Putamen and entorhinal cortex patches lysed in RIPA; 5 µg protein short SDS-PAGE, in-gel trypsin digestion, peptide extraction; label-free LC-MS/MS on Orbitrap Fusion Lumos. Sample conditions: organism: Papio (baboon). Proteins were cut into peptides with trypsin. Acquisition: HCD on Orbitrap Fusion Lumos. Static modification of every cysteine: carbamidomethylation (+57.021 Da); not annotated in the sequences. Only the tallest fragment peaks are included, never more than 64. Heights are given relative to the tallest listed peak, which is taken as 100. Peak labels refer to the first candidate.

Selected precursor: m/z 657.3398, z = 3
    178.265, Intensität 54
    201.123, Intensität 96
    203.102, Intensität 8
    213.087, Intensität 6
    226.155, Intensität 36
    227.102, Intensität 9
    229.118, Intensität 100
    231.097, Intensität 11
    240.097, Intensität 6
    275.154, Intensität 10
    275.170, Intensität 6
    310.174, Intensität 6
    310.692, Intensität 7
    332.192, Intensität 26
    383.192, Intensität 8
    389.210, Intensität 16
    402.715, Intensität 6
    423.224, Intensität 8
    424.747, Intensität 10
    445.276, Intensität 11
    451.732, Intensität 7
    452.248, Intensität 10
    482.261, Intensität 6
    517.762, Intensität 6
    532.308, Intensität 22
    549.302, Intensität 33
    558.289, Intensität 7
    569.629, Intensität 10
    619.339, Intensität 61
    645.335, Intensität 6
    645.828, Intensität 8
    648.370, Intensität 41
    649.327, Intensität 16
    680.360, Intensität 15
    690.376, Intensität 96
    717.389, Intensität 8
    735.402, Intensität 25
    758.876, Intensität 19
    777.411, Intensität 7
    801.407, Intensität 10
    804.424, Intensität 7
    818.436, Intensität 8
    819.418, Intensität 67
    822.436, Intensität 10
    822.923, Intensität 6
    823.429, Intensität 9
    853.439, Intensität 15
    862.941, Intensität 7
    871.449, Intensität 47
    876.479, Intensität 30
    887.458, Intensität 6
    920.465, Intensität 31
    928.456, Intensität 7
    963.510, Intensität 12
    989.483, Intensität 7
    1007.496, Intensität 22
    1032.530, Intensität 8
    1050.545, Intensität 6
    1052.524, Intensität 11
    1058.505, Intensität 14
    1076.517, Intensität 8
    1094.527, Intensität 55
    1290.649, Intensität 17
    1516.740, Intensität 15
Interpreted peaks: 201.123 a2, 203.102 internal-TE-CO, 213.087 internal-TE-H2O, 226.155 internal-PK, 227.102 internal-EP, 229.118 b2, 231.097 internal-TE, 275.170 y2, 310.174 y6++, 332.192 y3, 389.210 b7++, 423.224 internal-PEPV, 445.276 y4, 451.732 y9-H2O++, 452.248 internal-EPKP, 482.261 b9++, 532.308 y5, 549.302 internal-PKPEP, 619.339 y6, 645.828 y13++, 648.370 internal-PKPEPV, 680.360 b6, 690.376 y7, 758.876 y15++, 777.411 b7, 801.407 y8-H2O, 819.418 y8, 822.923 y16++, 823.429 y16++ isotope, 862.941 y17-NH3++, 871.449 y17++, 876.479 b8, 920.465 y9, 963.510 b9, 989.483 y10-H2O, 1007.496 y10, 1032.530 b10-H2O, 1050.545 b10, 1076.517 y11-H2O, 1094.527 y11, 1290.649 y13, 1516.740 y15
Sequence: VEPKPEPVSSTEASSLGQK [99%]
Modified residues: none
Monoisotopic mass: 1969.0004 Da
Share of listed intensity explained: 80%
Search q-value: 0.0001
Protein match: G protein regulated inducer of neurite outgrowth 1 (GPRIN1, A0A096NAL5)
Position in protein: 749-767
Residues the ladder does not order: V1-E2, P5-E6, Q18-K19